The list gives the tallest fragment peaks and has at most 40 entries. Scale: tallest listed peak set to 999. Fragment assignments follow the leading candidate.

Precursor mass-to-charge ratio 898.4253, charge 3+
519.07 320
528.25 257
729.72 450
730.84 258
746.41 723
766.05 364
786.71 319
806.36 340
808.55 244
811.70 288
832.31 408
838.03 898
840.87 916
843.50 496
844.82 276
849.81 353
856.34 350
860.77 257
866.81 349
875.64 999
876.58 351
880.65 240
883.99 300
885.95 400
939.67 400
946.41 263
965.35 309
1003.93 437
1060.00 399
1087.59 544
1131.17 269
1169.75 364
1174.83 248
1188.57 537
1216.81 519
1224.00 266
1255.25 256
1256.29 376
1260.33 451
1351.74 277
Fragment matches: none made
Putative peptide: no peptide assigned

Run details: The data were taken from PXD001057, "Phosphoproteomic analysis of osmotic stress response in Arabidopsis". Sample species: Arabidopsis thaliana. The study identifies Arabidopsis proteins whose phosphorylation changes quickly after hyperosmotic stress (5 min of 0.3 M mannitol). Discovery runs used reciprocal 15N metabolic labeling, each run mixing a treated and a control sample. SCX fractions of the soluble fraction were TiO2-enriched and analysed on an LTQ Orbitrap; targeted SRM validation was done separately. Sample details: strain: Columbia-0; genotype: wild type; time: 10 d growth, 5 min treatment; medium: modified Murashige and Skoog liquid medium with 1% sucrose; extract: soluble fraction, phosphopeptides enriched by TiO2; fraction: SCX fraction 6. Run on LTQ Orbitrap. Fragment m/z values are accurate only to about 0.5.